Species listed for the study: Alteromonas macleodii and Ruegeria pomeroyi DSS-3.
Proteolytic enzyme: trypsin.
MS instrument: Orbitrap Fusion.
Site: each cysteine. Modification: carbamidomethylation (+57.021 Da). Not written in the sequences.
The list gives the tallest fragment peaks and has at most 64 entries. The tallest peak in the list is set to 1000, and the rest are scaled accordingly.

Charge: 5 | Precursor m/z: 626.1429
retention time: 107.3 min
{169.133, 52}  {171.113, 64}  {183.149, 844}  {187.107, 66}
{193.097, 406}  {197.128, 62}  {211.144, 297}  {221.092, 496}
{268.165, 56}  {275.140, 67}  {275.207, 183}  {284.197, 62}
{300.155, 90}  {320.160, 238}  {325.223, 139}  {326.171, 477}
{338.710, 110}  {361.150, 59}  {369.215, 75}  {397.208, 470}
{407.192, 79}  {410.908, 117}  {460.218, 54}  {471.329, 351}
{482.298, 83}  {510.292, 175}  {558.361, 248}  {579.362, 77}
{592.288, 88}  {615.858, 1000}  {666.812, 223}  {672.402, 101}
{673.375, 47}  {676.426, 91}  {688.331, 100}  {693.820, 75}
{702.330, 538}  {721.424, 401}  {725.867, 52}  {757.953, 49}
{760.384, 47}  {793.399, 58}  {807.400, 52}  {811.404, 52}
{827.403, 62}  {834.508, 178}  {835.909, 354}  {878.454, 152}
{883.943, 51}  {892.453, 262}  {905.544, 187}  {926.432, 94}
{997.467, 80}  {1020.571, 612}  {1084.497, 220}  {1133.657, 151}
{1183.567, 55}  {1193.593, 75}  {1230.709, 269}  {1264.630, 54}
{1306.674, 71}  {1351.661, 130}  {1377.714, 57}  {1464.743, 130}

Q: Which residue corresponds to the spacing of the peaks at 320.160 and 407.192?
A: The difference is 87.032, which corresponds to serine (S), residue mass 87.032.

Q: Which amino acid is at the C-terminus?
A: Lysine, symbol K.

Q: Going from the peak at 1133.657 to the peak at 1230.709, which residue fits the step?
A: They sit 97.052 apart, and that matches proline (P) (residue mass 97.053).

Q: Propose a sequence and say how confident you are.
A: GYVSADKNRPEDAPIGLIPIDAIYSPVKK
ID confidence: 0.99

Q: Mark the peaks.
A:
- 275.207: y2
- 471.329: y4
- 558.361: y5
- 721.424: y6
- 834.508: y7
- 905.544: y8
- 1020.571: y9
- 1133.657: y10
- 1230.709: y11
- 615.858: y11++
- 410.908: y11+++
- 672.402: y12++
- 221.092: b2
- 320.160: b3
- 407.192: b4
- 666.812: b12++
- 702.330: b13++
- 807.400: b15++
- 835.909: b16++
- 892.453: b17++
- 460.218: b5-H2O
- 693.820: b13-NH3++
- 827.403: b16-NH3++
- 883.943: b17-NH3++
- 193.097: a2
- 169.133: PV-CO internal
- 171.113: IG internal
- 183.149: PI-CO internal
- 187.107: VS internal
- 197.128: PV internal
- 211.144: PI internal
- 268.165: PIG internal
- 284.197: IGL internal
- 300.155: IDA internal
- 325.223: PVK internal
- 326.171: PID internal
- 397.208: DAPI internal
- 510.292: PIDAI internal

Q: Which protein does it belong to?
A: DNA-directed RNA polymerase subunit alpha (rpoA, Q5LW32, Ruegeria pomeroyi), residues 153 to 181.

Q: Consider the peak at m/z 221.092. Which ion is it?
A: m/z: 221.092 | Ion: b2 | Description: the first 2 residues (GY), charge 1+

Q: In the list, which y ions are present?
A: y2, y4, y5, y6, y7, y8, y9, y10, y11 and y12.

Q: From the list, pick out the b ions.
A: b2, b3, b4, b12, b13, b15, b16 and b17.